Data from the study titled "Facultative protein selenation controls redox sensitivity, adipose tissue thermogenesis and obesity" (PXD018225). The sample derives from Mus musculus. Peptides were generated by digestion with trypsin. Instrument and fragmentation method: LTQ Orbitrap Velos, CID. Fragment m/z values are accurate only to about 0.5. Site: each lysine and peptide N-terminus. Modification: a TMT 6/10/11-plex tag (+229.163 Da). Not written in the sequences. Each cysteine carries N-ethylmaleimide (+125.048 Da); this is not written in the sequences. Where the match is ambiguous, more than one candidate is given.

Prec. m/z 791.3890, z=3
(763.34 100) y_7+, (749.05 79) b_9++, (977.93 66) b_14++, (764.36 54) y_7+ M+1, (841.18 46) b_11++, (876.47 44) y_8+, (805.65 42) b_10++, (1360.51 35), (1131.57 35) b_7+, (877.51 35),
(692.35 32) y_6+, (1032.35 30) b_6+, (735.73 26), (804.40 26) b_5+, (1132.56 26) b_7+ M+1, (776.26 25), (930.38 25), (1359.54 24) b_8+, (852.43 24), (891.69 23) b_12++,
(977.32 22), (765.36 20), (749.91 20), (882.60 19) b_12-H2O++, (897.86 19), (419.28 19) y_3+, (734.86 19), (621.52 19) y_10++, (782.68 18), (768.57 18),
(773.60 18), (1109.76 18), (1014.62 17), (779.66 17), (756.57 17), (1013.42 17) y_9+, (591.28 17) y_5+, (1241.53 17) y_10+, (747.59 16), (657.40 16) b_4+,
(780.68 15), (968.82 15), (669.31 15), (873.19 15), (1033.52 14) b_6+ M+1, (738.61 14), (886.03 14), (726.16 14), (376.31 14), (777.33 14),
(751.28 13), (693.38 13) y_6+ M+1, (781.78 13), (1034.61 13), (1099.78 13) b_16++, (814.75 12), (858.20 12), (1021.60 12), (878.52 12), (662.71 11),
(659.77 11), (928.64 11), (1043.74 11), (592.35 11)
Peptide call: LAENFCVCHLATGDMLR (prob. 99%)
Share of listed intensity explained: 54% | Backbone bonds with an ion: 11 of 16 | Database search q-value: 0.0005 | Protein: Adenylate kinase 2, mitochondrial (Ak2, Q9WTP6) | Precursor neutral mass: 2371.145 Da | Residues the ladder does not order: L1-N4, G13-D14, M15-L16